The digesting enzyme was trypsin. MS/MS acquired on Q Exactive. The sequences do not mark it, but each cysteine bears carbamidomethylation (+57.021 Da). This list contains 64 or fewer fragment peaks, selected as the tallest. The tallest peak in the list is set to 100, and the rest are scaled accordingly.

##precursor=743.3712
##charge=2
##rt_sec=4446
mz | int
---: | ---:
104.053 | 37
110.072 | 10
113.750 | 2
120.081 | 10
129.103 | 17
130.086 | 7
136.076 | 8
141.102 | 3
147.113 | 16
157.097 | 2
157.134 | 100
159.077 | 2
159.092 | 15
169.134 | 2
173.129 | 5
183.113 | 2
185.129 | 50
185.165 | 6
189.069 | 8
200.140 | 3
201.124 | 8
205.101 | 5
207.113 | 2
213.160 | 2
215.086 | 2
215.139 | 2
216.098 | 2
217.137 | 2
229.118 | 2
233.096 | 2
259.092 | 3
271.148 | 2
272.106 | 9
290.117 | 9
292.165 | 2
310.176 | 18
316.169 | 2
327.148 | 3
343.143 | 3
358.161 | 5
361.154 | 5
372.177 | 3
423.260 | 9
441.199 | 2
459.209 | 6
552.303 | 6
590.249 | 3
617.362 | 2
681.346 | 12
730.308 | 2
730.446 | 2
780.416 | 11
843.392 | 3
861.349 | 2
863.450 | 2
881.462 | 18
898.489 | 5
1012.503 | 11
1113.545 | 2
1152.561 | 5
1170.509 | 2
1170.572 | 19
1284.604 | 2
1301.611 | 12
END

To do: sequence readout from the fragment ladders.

From precursor m/z 743.3712 and charge 2+, the neutral mass comes to 1484.728 Da.

Start at 19.018 (water plus a proton) and follow the y series from the C-terminus:
y1 147.113: +128.095 = K
y2 310.176: +163.063 = Y
y3 423.260: +113.084 = L/I
y4 552.303: +129.043 = E
y5 681.346: +129.043 = E
y6 780.416: +99.070 = V
y7 881.462: +101.046 = T
y8 1012.503: +131.041 = M
y9 1113.545: +101.042 = T
y10 1170.572: +57.027 = G
y11 1301.611: +131.039 = M
What is left from the last y ion to MH+: 184.12 = tentatively A + L/I, order unknown

The b ions, taken from the N-terminus, build up from a proton (1.007):
b2 185.129: +184.122 = tentatively A + L/I, order unknown
b3 316.169: +131.040 = M

These singly charged ions give only part of the sequence: <gap 184.122>MGTMTVEELYK. Each L may be isoleucine.

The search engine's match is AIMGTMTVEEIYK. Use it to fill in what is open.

- AI: calculated 184.121, observed 184.122
The whole peptide comes to 1484.725 Da, against 1484.728 measured.

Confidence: high, 99%
Peak labels:
- 104.053: immonium M
- 129.103: y1-18
- 130.086: y1-17
- 136.076: immonium Y
- 147.113: y1
- 157.134: a2
- 159.077: internal GT
- 173.129: internal TV-28
- 183.113: internal TV-18
- 185.129: b2
- 189.069: internal MG
- 201.124: internal TV
- 205.101: internal TM-28
- 215.086: internal TM-18
- 229.118: internal VE
- 233.096: internal TM
- 259.092: internal EE
- 272.106: internal MGT-18
- 290.117: internal MGT
- 292.165: y2-18
- 310.176: y2
- 316.169: b3
- 358.161: internal VEE
- 372.177: internal EEI
- 423.260: y3
- 459.209: internal TVEE
- 552.303: y4
- 681.346: y5
- 780.416: y6
- 863.450: y7-18
- 881.462: y7
- 1012.503: y8
- 1113.545: y9
- 1152.561: y10-18
- 1170.572: y10
- 1301.611: y11